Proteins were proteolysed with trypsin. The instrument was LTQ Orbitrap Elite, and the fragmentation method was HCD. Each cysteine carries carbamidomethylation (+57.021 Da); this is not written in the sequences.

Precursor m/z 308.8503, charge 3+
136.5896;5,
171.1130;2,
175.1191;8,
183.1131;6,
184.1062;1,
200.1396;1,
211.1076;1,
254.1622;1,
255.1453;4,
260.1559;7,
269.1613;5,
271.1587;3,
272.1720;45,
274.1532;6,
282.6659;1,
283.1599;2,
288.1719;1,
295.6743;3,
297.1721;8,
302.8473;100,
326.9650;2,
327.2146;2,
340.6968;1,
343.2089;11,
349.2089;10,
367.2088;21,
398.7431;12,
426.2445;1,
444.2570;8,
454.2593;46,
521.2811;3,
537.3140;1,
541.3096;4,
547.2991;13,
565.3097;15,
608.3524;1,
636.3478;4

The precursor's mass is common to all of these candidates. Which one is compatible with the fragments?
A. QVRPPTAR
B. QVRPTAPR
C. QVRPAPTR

Choose B, QVRPTAPR. Matched b and y ions stand at 6 for A, 9 for B and 6 for C.

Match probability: 0.99
Marked peaks: y1 (175.1191) | y2 (272.1720) | y2^2+ (136.5896) | y3 (343.2089) | y4 (444.2570) | y5 (541.3096) | y5^2+ (271.1587) | y6^2+ (349.2089) | y7^2+ (398.7431) | y2-H2O (254.1622) | y2-NH3 (255.1453) | y4-H2O (426.2445) | y6-NH3^2+ (340.6968) | b2-NH3 (211.1076) | b3-NH3 (367.2088) | b3-NH3^2+ (184.1062) | b5-NH3 (565.3097) | b5-H2O^2+ (282.6659) | b5-NH3^2+ (283.1599) | b6-NH3 (636.3478) | a2 (200.1396) | precursor-H2O^3+ (302.8473)